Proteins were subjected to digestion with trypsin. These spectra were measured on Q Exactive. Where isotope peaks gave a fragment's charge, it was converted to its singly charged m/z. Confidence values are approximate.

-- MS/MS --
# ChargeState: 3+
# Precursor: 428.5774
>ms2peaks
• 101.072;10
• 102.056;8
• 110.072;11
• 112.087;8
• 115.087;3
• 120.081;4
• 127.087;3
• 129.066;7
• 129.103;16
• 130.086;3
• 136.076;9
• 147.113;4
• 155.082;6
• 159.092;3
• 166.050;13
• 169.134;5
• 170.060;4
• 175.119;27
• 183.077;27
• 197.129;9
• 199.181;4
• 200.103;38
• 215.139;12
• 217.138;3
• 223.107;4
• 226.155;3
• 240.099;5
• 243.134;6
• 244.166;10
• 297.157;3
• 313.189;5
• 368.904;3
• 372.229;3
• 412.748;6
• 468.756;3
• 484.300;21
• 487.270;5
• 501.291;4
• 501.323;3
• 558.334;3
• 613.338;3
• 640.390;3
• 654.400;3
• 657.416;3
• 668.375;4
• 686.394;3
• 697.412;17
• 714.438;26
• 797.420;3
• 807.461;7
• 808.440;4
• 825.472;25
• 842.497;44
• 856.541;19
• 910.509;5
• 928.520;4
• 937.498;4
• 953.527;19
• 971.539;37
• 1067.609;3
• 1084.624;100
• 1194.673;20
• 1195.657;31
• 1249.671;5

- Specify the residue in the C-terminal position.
  That is arginine (R).

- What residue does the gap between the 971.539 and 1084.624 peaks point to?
  The interval measures 113.085 and matches leucine or isoleucine (L/I), residue mass 113.084.

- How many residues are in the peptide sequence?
  It contains 12 residues.

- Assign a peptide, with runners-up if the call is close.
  {"AQLEQGGVGIRR": 0.99}

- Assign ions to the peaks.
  {"175.119": "y1", "501.323": "y4", "657.416": "y6", "714.438": "y7", "842.497": "y8", "971.539": "y9", "1084.624": "y10", "200.103": "b2", "313.189": "b3", "484.300": "y4-NH3", "640.390": "y6-NH3", "697.412": "y7-NH3", "825.472": "y8-NH3", "953.527": "y9-H2O", "1194.673": "y11-H2O", "1195.657": "y11-NH3", "183.077": "b2-NH3", "215.139": "int(LE-CO)", "243.134": "int(LE)", "101.072": "immonium Q", "102.056": "immonium E", "112.087": "immonium R-NH3"}